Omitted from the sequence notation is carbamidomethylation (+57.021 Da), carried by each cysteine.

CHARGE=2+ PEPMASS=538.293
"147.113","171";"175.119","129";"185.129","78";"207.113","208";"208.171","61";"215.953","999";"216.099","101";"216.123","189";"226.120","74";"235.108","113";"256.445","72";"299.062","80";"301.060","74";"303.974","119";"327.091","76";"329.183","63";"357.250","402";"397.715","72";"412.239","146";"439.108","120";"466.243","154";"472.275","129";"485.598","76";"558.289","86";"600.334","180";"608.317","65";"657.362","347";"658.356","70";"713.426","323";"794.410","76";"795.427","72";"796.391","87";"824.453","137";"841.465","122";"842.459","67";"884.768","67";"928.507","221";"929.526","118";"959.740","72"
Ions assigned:
- y1 +K, 147.11
- y3 +PL, 357.25
- y4 +D, 472.28
- y5 +Q, 600.33
- y6 +L, 713.43
- y7 +Q, 841.47
- y8 +S, 928.51
- b2 +FS, 235.11
- y7-NH3, 824.45
- y7-H2O++, 412.24
- a2, 207.11
- int. SQL, 329.18
Matches:
  FSQLQDPLK	99%
Formula: C49H78N12O15
Calculated monoisotopic mass: 1074.5710 Da
Explained intensity: 38%
Bonds covered: 7 of 8
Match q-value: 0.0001
Source protein: Spectrin beta chain (sptbn2, A0AB32TRJ9)
Protein positions: 1470-1478
Residues the ladder does not order: P7-L8

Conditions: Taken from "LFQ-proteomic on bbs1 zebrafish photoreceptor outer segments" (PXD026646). The sample analysed here came from Danio rerio. The sample: material: photoreceptor outer segments (retina); genotype: bbs1 knockout; time: adult, 5 months; extract: sucrose gradient enriched outer segments. Proteolytic enzyme: trypsin. The measurements used Q Exactive HF as the mass spectrometer and HCD for fragmentation.